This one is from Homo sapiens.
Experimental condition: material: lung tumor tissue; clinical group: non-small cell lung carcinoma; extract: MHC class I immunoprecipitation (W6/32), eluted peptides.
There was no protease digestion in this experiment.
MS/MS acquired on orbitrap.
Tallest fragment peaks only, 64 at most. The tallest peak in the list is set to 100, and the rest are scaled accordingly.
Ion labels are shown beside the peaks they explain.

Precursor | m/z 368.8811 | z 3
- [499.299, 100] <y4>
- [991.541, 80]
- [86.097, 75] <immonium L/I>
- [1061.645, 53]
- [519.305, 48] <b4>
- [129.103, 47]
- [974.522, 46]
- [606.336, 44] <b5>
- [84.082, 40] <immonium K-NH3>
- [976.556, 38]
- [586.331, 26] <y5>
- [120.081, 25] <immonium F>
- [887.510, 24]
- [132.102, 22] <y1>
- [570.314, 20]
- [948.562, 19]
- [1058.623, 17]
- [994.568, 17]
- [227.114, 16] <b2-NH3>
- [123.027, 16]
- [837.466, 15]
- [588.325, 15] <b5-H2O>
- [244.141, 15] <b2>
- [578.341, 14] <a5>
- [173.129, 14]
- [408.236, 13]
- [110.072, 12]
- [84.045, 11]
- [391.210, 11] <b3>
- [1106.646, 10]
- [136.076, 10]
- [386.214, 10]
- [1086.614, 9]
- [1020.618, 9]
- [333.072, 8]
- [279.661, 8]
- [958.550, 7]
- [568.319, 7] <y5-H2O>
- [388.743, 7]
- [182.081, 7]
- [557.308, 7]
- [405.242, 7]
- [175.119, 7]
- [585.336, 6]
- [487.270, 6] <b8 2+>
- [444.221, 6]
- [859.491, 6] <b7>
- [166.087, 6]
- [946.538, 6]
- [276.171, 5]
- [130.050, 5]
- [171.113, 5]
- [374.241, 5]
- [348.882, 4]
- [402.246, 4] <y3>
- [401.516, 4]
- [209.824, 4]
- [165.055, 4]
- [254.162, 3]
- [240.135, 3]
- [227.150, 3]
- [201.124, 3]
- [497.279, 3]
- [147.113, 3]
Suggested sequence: SRFKSPRNL, probability 0.99
Calculated mass: 1103.6200 Da
Precursor error: +1.4 ppm
Cleavages seen: 7 of 8
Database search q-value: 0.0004
From protein: Collagen alpha-1(XII) chain (COL12A1, Q99715)
Species: Homo sapiens
Observed mass: 1103.621 Da